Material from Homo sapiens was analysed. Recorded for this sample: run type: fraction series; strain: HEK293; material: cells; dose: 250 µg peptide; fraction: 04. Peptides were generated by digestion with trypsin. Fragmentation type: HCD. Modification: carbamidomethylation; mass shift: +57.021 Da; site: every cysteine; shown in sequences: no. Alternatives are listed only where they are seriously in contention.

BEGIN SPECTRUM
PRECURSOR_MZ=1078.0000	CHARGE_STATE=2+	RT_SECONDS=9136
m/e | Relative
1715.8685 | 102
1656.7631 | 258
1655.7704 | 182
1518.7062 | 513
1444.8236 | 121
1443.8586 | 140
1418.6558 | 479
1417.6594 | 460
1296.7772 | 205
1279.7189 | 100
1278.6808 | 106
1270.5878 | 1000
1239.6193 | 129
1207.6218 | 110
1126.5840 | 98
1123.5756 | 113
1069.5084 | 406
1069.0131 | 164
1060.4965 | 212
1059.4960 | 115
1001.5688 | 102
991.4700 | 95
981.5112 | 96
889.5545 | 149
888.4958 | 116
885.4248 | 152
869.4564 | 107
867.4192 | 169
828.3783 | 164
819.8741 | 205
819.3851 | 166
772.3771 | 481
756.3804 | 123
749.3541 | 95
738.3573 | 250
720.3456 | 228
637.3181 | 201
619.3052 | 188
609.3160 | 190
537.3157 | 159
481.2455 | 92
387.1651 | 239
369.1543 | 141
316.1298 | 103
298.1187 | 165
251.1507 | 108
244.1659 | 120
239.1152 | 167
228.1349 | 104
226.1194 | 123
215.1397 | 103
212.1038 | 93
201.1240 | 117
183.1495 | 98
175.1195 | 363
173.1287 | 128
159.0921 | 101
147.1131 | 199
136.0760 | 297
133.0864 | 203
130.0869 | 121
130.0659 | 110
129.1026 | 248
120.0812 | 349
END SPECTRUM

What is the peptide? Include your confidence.
- EWALHTFPNATDYWTFR (99%)

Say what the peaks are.
- immonium F, 120.0812
- immonium Y, 136.0760
- immonium W, 159.0921
- y1, 175.1195
- int PN, 212.1038
- int HT, 239.1152
- int LH, 251.1507
- b2-H2O, 298.1187
- b2, 316.1298
- b3-H2O, 369.1543
- b3, 387.1651
- y4, 609.3160
- b5-H2O, 619.3052
- b5, 637.3181
- b6-H2O, 720.3456
- b6, 738.3573
- y5, 772.3771
- y13-H2O²⁺, 819.3851
- y13-NH3²⁺, 819.8741
- y13²⁺, 828.3783
- b7-H2O, 867.4192
- b7, 885.4248
- y8, 1059.4960
- p-H2O²⁺, 1069.0131
- p-NH3²⁺, 1069.5084
- y10, 1270.5878
- y11, 1417.6594
- y11+i, 1418.6558
- y12, 1518.7062
- y13, 1655.7704
- y13+i, 1656.7631